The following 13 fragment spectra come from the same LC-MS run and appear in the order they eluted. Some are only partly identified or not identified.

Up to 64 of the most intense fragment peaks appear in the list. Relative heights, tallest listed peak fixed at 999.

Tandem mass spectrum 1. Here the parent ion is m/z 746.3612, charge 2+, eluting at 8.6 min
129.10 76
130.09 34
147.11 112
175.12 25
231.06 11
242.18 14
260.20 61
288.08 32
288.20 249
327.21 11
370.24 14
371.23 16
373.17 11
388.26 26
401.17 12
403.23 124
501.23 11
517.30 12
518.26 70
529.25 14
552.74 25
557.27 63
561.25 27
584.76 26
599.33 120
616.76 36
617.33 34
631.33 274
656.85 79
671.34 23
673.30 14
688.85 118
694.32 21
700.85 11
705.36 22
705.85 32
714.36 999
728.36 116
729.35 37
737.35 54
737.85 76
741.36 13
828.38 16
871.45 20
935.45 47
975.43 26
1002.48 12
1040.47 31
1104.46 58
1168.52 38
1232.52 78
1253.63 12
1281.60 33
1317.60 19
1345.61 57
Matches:
* DN(deam)GIRPSSM(ox)EQLK, 99%
Peaks accounted for: y1-H2O (129.10), y1-NH3 (130.09), y1 (147.11), b2 (231.06), y2-H2O (242.18), y2 (260.20), b3 (288.08), int(GIR) (327.21), y3-H2O (370.24), y3-NH3 (371.23), a4 (373.17), y3 (388.26), b4 (401.17), y4 (517.30), b10++ (552.74), b5 (557.27), y11-CH4SO++ (599.33), b11++ (616.76), y11++ (631.33), y12-CH4SO++ (656.85), b12++ (673.30), y12++ (688.85), p-CH4SO++ (714.36), p-H2O++ (737.35), p-NH3++ (737.85), b7 (741.36), b8 (828.38), y8-CH4SO (871.45), y8 (935.45), b9 (975.43), b10-CH4SO (1040.47), b10 (1104.46), b11-CH4SO (1168.52), b11 (1232.52), b12-CH4SO (1281.60), b12 (1345.61)

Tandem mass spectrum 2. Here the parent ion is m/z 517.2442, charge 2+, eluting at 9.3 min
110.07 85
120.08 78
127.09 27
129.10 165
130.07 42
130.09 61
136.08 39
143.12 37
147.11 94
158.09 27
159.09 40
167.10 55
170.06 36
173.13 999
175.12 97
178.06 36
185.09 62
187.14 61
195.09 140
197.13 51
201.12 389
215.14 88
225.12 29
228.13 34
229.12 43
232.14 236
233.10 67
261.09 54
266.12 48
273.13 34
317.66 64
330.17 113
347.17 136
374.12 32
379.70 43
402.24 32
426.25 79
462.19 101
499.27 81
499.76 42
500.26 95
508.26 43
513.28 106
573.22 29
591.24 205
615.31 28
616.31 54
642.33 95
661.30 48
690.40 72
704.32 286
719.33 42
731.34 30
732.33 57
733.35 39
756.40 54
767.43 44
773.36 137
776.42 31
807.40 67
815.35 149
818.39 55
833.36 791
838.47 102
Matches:
* TVELEDN(deam)GR, 99%
Peaks accounted for: y1-NH3 (158.09), a2 (173.13), y1 (175.12), b2 (201.12), int(VE) (229.12), y2 (232.14), b3 (330.17), y3 (347.17), y4 (462.19), y5-H2O (573.22), y5 (591.24), y6 (704.32), y7-H2O (815.35), y7 (833.36)

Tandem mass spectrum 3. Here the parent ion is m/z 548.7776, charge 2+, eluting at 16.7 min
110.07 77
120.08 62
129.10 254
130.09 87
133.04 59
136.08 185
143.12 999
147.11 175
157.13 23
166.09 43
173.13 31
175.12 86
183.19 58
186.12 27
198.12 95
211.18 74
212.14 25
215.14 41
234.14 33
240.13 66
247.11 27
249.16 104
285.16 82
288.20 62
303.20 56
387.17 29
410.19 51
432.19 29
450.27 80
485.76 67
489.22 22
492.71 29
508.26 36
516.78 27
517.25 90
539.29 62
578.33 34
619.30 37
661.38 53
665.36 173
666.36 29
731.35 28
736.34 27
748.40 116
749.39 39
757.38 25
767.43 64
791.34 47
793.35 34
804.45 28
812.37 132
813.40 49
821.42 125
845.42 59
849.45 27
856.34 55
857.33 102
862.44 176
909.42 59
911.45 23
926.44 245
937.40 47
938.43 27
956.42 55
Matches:
* (cam)-LNM(ox)SQFGVK, 90%
Peaks accounted for: immonium F (120.08), y1-H2O (129.10), y1-NH3 (130.09), a1 (143.12), y1 (147.11), b2 (285.16), y3 (303.20), b3 (432.19), y4 (450.27), p-CH4SO++ (516.78), y5 (578.33), y6 (665.36), y7-CH4SO (748.40), y8-CH4SO (862.44), y8-NH3 (909.42), y8 (926.44)

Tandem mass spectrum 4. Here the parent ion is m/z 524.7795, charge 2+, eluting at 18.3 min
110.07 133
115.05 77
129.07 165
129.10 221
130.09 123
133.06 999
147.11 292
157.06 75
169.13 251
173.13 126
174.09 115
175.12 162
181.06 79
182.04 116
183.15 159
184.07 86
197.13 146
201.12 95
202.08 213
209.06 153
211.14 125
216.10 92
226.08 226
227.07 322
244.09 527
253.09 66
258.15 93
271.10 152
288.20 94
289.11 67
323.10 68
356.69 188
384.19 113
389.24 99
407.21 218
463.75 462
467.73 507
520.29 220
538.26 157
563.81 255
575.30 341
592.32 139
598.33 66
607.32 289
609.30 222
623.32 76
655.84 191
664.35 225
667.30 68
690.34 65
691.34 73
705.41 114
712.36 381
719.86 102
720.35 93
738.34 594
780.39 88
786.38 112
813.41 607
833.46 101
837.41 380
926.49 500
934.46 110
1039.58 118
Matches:
* LPVEAAYER at M+1, 99%
Peaks accounted for: y1 (175.12), a2 (183.15), b2 (211.14), y8++ (467.73), y4 (538.26), y5 (609.30), y6 (738.34), y7 (837.41), y8 (934.46)

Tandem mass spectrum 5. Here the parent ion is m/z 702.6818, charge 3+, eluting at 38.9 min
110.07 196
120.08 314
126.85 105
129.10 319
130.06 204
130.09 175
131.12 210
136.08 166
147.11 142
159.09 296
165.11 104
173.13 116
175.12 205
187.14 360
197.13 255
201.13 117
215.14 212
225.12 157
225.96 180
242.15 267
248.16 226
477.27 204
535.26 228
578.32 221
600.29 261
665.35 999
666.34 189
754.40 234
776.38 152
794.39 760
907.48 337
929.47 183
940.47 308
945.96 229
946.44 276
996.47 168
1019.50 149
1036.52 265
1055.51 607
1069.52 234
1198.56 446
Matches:
* LTALHAM(ox)WEELESTTQTK at M+1, 98%
Peaks accounted for: immonium H (110.07), y1-H2O (129.10), y1-NH3 (130.09), y1 (147.11), immonium W (159.09), a2 (187.14), b2-H2O (197.13), b2 (215.14), y2 (248.16), y4 (477.27), b9++ (535.26), y5 (578.32), y6 (665.35), b7 (754.40), y7-H2O (776.38), y7 (794.39), y8 (907.48), b8 (940.47), y16++ (945.96), y17++ (996.47), y9-NH3 (1019.50), y9 (1036.52), b9 (1069.52), b10 (1198.56)

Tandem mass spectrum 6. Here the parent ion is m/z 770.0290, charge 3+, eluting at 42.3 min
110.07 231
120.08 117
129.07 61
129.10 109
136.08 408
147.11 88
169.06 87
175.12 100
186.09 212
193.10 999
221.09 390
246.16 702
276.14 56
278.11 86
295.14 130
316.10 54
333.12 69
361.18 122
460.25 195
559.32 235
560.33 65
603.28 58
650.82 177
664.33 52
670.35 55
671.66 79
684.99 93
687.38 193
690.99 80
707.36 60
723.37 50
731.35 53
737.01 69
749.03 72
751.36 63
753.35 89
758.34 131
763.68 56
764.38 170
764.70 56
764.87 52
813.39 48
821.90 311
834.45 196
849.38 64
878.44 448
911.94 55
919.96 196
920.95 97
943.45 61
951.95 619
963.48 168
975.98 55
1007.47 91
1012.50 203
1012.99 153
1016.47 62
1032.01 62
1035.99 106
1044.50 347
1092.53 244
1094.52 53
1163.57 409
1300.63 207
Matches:
* GYGQM(ox)LDNLHAEEFQVVDAR, 99%
Peaks accounted for: immonium H (110.07), immonium F (120.08), immonium Y (136.08), y1 (175.12), int(GQ) (186.09), a2 (193.10), b2 (221.09), y2 (246.16), int(FQ) (276.14), b3 (278.11), int(GQM(ox)) (333.12), y3 (361.18), y4 (460.25), y5 (559.32), y11++ (650.82), y6-NH3 (670.35), y6 (687.38), y12++ (707.36), y13++ (764.38), y14-NH3++ (813.39), y14++ (821.90), y7 (834.45), y15++ (878.44), y16-CH4SO++ (919.96), y16-NH3++ (943.45), y16++ (951.95), y8 (963.48), y17-NH3++ (1007.47), y18-CH4SO++ (1012.50), y18-NH3++ (1035.99), y18++ (1044.50), y9 (1092.53), y10 (1163.57), y11 (1300.63)

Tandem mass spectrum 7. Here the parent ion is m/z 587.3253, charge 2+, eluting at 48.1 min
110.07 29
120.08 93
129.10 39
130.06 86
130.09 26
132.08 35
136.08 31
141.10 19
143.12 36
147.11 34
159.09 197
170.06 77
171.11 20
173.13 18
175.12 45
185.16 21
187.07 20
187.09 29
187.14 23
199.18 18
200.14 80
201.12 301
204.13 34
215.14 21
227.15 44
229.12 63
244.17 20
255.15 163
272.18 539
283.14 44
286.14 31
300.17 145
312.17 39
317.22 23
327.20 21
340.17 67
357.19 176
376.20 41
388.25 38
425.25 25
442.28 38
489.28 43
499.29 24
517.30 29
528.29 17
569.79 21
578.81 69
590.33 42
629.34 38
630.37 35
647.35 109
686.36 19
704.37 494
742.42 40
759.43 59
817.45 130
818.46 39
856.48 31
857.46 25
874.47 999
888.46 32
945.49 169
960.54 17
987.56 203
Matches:
* WLGLGGTLGSGR, 99%
Peaks accounted for: int(LG-CO) (143.12), immonium W (159.09), int(LG) (171.11), y1 (175.12), int(TL-CO) (187.14), int(TL) (215.14), a2 (272.18), b2 (300.17), b3 (357.19), y4 (376.20), y5 (489.28), p-NH3++ (578.81), y6 (590.33), y7-H2O (629.34), y7 (647.35), y8-H2O (686.36), y8 (704.37), y9 (817.45), y10 (874.47), y11 (987.56)

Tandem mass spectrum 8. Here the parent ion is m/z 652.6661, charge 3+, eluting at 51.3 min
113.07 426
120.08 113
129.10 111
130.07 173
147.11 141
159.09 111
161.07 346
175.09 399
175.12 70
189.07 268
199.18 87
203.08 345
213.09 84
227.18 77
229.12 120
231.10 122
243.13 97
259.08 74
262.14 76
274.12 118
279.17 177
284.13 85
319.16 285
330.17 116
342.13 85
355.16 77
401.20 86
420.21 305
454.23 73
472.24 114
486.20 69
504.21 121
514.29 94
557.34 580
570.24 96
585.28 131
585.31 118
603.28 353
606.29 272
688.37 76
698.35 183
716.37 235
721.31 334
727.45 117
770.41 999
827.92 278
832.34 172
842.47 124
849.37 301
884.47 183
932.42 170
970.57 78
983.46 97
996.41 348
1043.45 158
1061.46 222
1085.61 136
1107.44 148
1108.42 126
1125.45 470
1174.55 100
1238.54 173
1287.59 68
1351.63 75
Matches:
* GMLDPDEIDKDGIPLTAR, 99%
Peaks accounted for: a2 (161.07), y1 (175.12), b2 (189.07), y5++ (279.17), int(PDE) (342.13), int(IDKD) (472.24), y5 (557.34), int(PDEID) (570.24), y7 (727.45), y14++ (770.41), y15++ (827.92), y8 (842.47), y16++ (884.47), y9 (970.57), y10 (1085.61)

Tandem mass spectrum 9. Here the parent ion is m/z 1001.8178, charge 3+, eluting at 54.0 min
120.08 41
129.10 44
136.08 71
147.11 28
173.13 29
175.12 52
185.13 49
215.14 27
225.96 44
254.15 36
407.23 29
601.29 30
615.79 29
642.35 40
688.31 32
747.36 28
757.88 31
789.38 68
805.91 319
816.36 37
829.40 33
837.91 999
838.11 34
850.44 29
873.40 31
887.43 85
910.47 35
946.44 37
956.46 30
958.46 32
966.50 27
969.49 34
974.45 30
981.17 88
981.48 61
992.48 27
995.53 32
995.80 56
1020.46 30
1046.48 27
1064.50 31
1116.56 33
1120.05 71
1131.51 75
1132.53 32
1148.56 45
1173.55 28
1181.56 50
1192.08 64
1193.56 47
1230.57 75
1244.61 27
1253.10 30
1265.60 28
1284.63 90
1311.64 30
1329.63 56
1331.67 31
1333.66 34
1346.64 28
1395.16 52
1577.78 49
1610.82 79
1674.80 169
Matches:
* IAESLQSC(cam)GGQVVPPM(ox)GYFQQVAEHVR, 85%
Peaks accounted for: immonium F (120.08), immonium Y (136.08), y1 (175.12), b2 (185.13), b6 (642.35), y13++ (789.38), y14-CH4SO++ (805.91), y14-NH3++ (829.40), y14++ (837.91), y15++ (887.43), b9 (946.44), y8 (966.50), y17-NH3++ (992.48), p-H2O+++ (995.80), b11 (1131.51), y21++ (1181.56), b12 (1230.57), b13-H2O (1311.64), b13 (1329.63), y11 (1333.66), y13 (1577.78), y14-CH4SO (1610.82), y14 (1674.80)

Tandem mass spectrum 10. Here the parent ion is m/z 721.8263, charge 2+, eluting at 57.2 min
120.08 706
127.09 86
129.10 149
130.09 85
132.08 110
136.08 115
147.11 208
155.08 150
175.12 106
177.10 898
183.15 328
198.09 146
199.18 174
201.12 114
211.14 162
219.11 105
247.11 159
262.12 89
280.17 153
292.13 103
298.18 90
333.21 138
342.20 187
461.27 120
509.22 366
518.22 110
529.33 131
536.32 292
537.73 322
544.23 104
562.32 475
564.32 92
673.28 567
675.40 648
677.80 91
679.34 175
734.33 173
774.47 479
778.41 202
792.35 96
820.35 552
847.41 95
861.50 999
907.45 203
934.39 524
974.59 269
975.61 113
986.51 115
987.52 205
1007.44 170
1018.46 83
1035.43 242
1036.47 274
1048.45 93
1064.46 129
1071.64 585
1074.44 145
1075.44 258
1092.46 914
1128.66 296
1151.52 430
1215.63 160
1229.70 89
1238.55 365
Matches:
* (cam)-FSDEEVDELFR, 65%
Peaks accounted for: immonium F (120.08), y1 (175.12), a1 (177.10), b2 (292.13), y4 (564.32), y5 (679.34), y6 (778.41), y7 (907.45), y9 (1151.52), y10 (1238.55)

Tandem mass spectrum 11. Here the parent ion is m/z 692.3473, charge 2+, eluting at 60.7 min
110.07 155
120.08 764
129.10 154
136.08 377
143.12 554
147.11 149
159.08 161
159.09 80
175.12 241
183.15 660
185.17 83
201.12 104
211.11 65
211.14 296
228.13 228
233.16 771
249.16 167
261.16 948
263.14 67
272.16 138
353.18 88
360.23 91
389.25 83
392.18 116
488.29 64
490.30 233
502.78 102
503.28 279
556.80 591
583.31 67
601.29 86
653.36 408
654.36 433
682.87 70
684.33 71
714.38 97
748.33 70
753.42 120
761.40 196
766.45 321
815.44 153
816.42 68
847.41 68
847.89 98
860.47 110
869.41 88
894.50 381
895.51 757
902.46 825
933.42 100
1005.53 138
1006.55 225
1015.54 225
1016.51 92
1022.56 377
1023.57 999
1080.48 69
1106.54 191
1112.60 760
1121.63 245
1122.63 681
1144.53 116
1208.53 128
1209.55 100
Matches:
* YLDMVIC(cam)EALR at M+1, 85%
Peaks accounted for: immonium Y (136.08), y1 (175.12), a2 (249.16), b3 (392.18), y4 (488.29), y6 (761.40), y7 (860.47), y9 (1106.54)

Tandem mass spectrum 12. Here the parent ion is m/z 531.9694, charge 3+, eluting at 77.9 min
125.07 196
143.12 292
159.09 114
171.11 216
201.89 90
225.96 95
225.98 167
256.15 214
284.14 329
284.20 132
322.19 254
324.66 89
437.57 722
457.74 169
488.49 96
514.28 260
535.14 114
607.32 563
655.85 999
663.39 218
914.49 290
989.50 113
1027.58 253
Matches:
* GLIPWLGH(cam)VLEFR, 70%
Peaks accounted for: a2 (143.12), immonium W (159.09), b2 (171.11), int(PW-CO) (256.15), int(PW) (284.14), b3 (284.20), y2 (322.19), y10+++ (437.57), y7++ (457.74), y8++ (514.28), y9++ (607.32), y10++ (655.85), y5 (663.39), y7 (914.49), y8 (1027.58)

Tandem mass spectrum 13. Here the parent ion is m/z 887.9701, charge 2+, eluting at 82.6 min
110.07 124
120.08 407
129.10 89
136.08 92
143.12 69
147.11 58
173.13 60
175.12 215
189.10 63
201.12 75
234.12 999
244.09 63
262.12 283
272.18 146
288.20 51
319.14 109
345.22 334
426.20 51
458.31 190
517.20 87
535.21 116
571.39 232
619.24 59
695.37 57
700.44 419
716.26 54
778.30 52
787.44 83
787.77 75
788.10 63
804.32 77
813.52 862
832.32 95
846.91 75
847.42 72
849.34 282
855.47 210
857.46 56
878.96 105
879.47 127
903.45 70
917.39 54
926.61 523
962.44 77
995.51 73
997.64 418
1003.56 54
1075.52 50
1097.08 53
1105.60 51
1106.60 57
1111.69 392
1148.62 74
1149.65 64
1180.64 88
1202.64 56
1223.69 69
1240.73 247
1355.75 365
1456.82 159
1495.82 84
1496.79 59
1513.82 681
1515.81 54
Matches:
* (cam)-GFGTDENAIIELLGIR, 50%
Peaks accounted for: immonium F (120.08), y1 (175.12), a2 (234.12), int(EN) (244.09), b2 (262.12), y2 (288.20), b3 (319.14), y3 (345.22), y4 (458.31), b5-H2O (517.20), b5 (535.21), y5 (571.39), y6 (700.44), b7 (778.30), y7 (813.52), b8 (849.34), p-H2O++ (878.96), p-H2O++ iso1 (879.47), y8 (926.61), y9 (997.64), y10 (1111.69), y11 (1240.73), y12 (1355.75), y14-H2O (1495.82), y14-NH3 (1496.79), y14 (1513.82)

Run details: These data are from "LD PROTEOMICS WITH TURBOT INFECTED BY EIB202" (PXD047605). Species of origin: Scophthalmus maximus. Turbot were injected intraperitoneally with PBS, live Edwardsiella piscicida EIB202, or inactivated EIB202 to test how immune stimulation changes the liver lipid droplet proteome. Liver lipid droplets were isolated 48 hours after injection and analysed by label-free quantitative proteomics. Recorded for this sample: material: liver lipid droplets; time: 48 hours post-injection; treatment: PBS injection (control). Digest: trypsin. MS/MS on Q Exactive HF, fragmentation by HCD.